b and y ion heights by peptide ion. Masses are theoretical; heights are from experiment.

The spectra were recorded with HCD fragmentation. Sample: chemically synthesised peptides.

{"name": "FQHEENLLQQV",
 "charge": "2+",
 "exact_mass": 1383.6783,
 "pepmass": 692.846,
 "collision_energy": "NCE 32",
 "peak_list": [[118.086, 626, "y1"], [246.145, 2544, "y2"], [276.134, 430, "b2"], [374.203, 463, "y3"], [393.164, 402, "b6++"], [413.193, 1826, "b3"], [449.706, 720, "b7++"], [506.248, 351, "b8++"], [542.236, 1476, "b4"], [634.307, 115, "b10++"], [671.278, 1649, "b5"], [785.321, 4583, "b6"], [898.405, 10000, "b7"], [1011.489, 4041, "b8"], [1139.548, 1434, "b9"]]}

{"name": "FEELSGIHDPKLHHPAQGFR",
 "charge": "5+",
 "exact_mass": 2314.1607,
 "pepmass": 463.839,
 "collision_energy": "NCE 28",
 "peak_list": [[175.119, 374, "y1"], [277.118, 2026, "b2"], [338.182, 2466, "y6++"], [379.209, 493, "y3"], [397.556, 209, "y10+++"], [406.161, 642, "b3"], [406.712, 564, "y7++"], [429.907, 10000, "y11+++"], [507.267, 1064, "y4"], [513.936, 911, "y13+++"], [514.738, 954, "b9++"], [531.783, 1132, "y9++"], [570.638, 331, "y15+++"], [578.305, 685, "y5"], [595.831, 1210, "y10++"], [599.648, 867, "y16+++"], [637.343, 853, "y17+++"], [644.357, 466, "y11++"], [675.357, 2159, "y6"], [723.371, 315, "y19+++"], [776.383, 502, "b7"], [812.416, 474, "y7"]]}

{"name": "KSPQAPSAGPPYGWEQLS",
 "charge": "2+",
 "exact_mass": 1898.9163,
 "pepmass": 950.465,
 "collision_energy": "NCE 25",
 "peak_list": [[106.050, 378, "y1"], [216.134, 1484, "b2"], [219.134, 657, "y2"], [347.193, 1770, "y3"], [441.246, 1603, "b4"], [476.235, 642, "y4"], [512.283, 7090, "b5"], [609.336, 459, "b6"], [619.812, 361, "b13++"], [662.314, 444, "y5"], [696.367, 876, "b7"], [712.852, 1844, "b14++"], [719.336, 493, "y6"], [767.405, 3975, "b8"], [777.373, 3906, "b15++"], [824.426, 3213, "b9"], [841.402, 9297, "b16++"], [897.944, 10000, "b17++"], [921.479, 1131, "b10"], [979.452, 923, "y8"], [1018.532, 464, "b11"], [1076.505, 3057, "y9"], [1133.526, 2267, "y10"], [1181.595, 2612, "b12"], [1204.563, 519, "y11"], [1238.616, 1152, "b13"], [1388.648, 2394, "y13"], [1424.696, 1119, "b14"], [1459.685, 414, "y14"], [1553.738, 716, "b15"]]}